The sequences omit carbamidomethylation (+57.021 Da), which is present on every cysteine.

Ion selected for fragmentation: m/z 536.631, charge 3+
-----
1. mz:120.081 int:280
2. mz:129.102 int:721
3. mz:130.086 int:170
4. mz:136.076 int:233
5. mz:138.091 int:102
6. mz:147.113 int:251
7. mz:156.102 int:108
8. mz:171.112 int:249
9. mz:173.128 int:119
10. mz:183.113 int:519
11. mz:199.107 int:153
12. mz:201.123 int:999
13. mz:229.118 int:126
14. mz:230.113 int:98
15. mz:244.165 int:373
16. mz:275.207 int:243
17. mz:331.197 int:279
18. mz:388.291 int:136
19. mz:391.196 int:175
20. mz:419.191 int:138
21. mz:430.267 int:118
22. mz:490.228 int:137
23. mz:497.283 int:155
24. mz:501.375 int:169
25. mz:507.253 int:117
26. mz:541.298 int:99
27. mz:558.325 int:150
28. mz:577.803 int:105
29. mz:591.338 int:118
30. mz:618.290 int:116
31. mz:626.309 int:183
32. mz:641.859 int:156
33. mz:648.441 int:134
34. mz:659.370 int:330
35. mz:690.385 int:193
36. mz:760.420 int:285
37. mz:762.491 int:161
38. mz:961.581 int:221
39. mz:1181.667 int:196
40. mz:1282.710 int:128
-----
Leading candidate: EVPTGYAQNFLIKK, probability 99%
Molecular formula: C75H118N18O21
Intensity explained: 62%
Cleavages seen: 10 of 13
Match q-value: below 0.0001
Measured neutral mass: 1606.871 Da
Stretches of unproven order: E1-V2, G5-Y6, A7-Q8
Peak annotations: a2 at 201.123, y1-H2O at 129.102, immonium F at 120.081, y1 at 147.113, internal PT-CO at 171.112, y2 at 275.207, immonium Y at 136.076, y8 at 961.581, y10 at 1181.667, y12(2+) at 690.385, y1-NH3 at 130.086, y4 at 501.375, y6 at 762.491, y11(2+) at 641.859, internal PT at 199.107, internal PTGY at 419.191, internal PTGYA at 490.228, y3 at 388.291, y5 at 648.441, y11 at 1282.710, b2 at 229.118, y10(2+) at 591.338, internal PTGYAQ at 618.290
Looks chimeric with: KLDFAHANDGISLTTQVSPK (4+), giving y2 at 244.165, y3 at 331.197, y4 at 430.267, y5 at 558.325, y6 at 659.370, y7 at 760.420

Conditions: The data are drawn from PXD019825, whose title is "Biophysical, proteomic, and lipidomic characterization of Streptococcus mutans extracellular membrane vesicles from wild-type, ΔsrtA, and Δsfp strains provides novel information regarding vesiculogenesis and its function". Source organism: Streptococcus mutans serotype C. The sample: material: cytoplasmic membrane; medium: Terleckyj defined medium; genotype: srtA deletion. The protease here was trypsin. The mass spectrometer was Q Exactive HF.